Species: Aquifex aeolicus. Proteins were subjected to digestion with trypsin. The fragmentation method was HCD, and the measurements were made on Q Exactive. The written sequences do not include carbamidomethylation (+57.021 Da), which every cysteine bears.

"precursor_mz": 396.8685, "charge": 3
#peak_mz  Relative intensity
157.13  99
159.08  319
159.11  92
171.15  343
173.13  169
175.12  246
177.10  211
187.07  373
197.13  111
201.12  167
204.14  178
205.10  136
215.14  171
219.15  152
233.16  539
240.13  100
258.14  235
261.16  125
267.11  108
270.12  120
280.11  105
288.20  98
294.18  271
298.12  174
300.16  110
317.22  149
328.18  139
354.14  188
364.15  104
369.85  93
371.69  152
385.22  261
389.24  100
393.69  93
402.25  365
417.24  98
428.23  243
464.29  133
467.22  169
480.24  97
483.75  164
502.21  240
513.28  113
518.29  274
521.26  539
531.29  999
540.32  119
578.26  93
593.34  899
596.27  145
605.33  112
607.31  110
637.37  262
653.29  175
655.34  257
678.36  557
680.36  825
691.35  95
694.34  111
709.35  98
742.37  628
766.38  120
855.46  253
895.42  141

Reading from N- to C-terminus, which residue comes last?
K, lysine.

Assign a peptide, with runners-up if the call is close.
FGELSHEIEK
Estimated probability: 0.99

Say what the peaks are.
- y3, 389.24
- y4, 518.29
- y5, 655.34
- y5 2+, 328.18
- y6, 742.37
- y6 2+, 371.69
- y7, 855.46
- y7 2+, 428.23
- y9 2+, 521.26
- b2, 205.10
- y2-H2O, 258.14
- y8-H2O 2+, 483.75
- a2, 177.10
- int. GEL, 300.16
- int. SHE, 354.14
- int. ELSH, 467.22

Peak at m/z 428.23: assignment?
You are looking at y7 2+ at m/z 428.23, which corresponds to the last 7 residues (LSHEIEK), charge 2+.

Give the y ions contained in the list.
y3, y4, y5, y6, y7 and y9.

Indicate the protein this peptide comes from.
Ferredoxin-1 (fdx1, O67065), residues 18 to 27.